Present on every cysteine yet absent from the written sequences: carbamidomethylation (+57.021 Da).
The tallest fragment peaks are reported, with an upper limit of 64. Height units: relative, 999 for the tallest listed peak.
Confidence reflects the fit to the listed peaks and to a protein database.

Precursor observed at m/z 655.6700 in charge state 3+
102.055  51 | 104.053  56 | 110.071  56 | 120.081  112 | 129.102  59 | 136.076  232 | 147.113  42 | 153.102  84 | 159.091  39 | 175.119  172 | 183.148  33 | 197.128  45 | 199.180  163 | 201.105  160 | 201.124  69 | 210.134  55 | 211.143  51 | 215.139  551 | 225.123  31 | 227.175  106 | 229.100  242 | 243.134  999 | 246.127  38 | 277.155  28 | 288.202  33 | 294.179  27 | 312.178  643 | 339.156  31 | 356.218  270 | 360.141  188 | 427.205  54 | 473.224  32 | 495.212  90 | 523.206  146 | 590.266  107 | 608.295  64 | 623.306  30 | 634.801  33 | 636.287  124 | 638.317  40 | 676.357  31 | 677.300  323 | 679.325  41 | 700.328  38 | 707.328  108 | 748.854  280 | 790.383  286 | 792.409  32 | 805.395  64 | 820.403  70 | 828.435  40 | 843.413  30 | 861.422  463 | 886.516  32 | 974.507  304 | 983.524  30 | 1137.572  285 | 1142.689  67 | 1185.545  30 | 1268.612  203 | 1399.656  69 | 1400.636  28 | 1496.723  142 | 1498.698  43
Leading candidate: IEILPMMYLALSYDHR
Chance of being right: 99%
Elemental formula: C90H141N21O24S2
Precursor mass error: -0.9 ppm
Matched intensity: 86%
Cleavages seen: 14 of 15
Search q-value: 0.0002
Precursor neutral mass: 1963.988 Da
Interpreted peaks: 175.119: y1, 312.178: y2, 427.205: y3, 590.266: y4, 677.300: y5, 339.156: y5++, 790.383: y6, 861.422: y7, 974.507: y8, 1137.572: y9, 1268.612: y10, 634.801: y10++, 1399.656: y11, 700.328: y11++, 1496.723: y12, 748.854: y12++, 805.395: y13++, 243.134: b2, 356.218: b3, 828.435: b7, 843.413: y7-H2O, 225.123: b2-H2O, 215.139: a2, 183.148: int. LP-CO, 199.180: int. IL-CO, 201.105: int. PM-CO, 201.124: int. LS, 211.143: int. LP, 227.175: int. IL, 229.100: int. PM, 277.155: int. YL, 360.141: int. PMM, 473.224: int. LPMM, 523.206: int. PMMY, 636.287: int. PMMYL, 707.328: int. PMMYLA, 102.055: immonium E, 104.053: immonium M, 110.071: immonium H, 136.076: immonium Y

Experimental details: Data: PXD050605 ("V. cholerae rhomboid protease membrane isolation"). This one is from Vibrio cholerae O1 biovar El Tor str. N16961. Cleavage enzyme: trypsin. Run on Orbitrap Fusion Lumos.